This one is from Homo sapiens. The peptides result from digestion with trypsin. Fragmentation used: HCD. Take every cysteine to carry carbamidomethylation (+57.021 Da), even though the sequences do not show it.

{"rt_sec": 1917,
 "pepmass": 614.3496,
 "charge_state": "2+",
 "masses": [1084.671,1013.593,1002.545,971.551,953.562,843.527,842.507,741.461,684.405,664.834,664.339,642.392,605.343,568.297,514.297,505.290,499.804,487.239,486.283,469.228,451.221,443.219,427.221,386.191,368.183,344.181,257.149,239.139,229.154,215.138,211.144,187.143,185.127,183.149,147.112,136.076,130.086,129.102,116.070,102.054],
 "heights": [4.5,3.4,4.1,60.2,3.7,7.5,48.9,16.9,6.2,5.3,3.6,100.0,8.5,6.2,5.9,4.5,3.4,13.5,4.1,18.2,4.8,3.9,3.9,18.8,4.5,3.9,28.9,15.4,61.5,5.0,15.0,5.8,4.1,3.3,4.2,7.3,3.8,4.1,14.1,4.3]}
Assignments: 147.112 y1 +K | 642.392 y5 | 741.461 y6 +V | 842.507 y7 +T | 971.551 y8 +E | 486.283 y8^2+ | 257.149 b2 +[Acetyl]-TL | 386.191 b3 +E | 487.239 b4 +T | 129.102 y1-18 | 130.086 y1-17 | 239.139 b2-18 | 368.183 b3-18 | 469.228 b4-18 | 568.297 b5-18 | 116.070 a1 | 229.154 a2 | 605.343 p-18^2+ | 183.149 PL-28 internal | 211.144 PL internal | 344.181 LET internal | 427.221 ETVP internal | 102.054 E immonium
Ranking:
- [Acetyl]-TLETVPLERK [99%]
Modified residues: acetylation on the N-terminus | Molecular formula: C54H94N14O18 | Calculated monoisotopic mass: 1226.6871 Da | Mass error: -2.0 ppm | Backbone bonds with an ion: 5 of 9 | Species: Homo sapiens | Observed mass: 1226.685 Da | Order not fixed by the main ion series: T1-L2, P6-R9